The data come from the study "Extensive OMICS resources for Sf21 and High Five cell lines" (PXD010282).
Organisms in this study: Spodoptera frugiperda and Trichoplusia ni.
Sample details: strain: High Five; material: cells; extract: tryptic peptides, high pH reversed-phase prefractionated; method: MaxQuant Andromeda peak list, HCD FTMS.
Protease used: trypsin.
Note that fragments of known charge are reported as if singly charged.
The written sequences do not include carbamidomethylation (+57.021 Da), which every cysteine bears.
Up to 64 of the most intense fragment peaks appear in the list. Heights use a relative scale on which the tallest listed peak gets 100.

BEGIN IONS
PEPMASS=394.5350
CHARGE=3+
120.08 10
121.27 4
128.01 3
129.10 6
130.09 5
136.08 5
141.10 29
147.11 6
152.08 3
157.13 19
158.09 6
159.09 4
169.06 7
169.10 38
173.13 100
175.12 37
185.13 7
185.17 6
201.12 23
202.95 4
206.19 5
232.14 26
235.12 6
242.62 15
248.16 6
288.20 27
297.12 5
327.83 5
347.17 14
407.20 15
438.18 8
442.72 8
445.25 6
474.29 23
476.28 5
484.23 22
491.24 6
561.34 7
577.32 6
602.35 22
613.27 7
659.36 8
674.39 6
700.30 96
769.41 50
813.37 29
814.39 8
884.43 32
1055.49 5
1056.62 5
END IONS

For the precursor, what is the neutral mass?
By the relation M = (m/z − 1.00728) × 3, M is 1180.583 Da.

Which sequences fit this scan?
SLPALSEHDGR (confidence 0.99)

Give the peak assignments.
y1 +R = 175.12, y2 +G = 232.14, y3 +D = 347.17, y4 +H = 484.23, y4 2+ = 242.62, y5 +E = 613.27, y6 +S = 700.30, y7 +L = 813.37, y7 2+ = 407.20, y8 +A = 884.43, y8 2+ = 442.72, y9 2+ +P = 491.24, y9 3+ = 327.83, b2 +SL = 201.12, y1-NH3 = 158.09, a2 = 173.13, internal-PA-CO = 141.10, internal-AL-CO = 157.13, internal-PA = 169.10, internal-AL = 185.13